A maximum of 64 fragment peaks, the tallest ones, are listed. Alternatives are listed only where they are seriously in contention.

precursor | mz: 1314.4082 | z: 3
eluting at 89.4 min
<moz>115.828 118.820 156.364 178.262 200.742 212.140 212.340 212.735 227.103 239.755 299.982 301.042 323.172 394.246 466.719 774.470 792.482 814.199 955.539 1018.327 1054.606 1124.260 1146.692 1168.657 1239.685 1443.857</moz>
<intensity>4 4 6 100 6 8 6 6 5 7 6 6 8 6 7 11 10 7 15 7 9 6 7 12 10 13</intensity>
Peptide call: [TMTpro]-SSVTLYVNAPEPPQVLQELQPVTVQSGK[TMTpro]PAR
Conf.: 0.60
Could also be: something else, probability 0.40
Measured neutral mass: 3940.203 Da
Assigned peaks: internal PPQ 323.172, b5-H2O 774.470, b5 792.482, b6 955.539, b7 1054.606, y8 1146.692, b8 1168.657, b9 1239.685, y11 1443.857

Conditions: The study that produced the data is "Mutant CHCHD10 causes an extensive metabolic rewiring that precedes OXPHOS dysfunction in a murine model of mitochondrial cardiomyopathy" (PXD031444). Organism(s): Mus musculus. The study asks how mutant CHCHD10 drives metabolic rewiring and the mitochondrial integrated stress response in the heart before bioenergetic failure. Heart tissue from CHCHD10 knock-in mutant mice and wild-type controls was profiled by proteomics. Sample details: material: heart. The proteins had been digested by trypsin. Peptides were fragmented with HCD and the spectra were recorded on Orbitrap Fusion Lumos.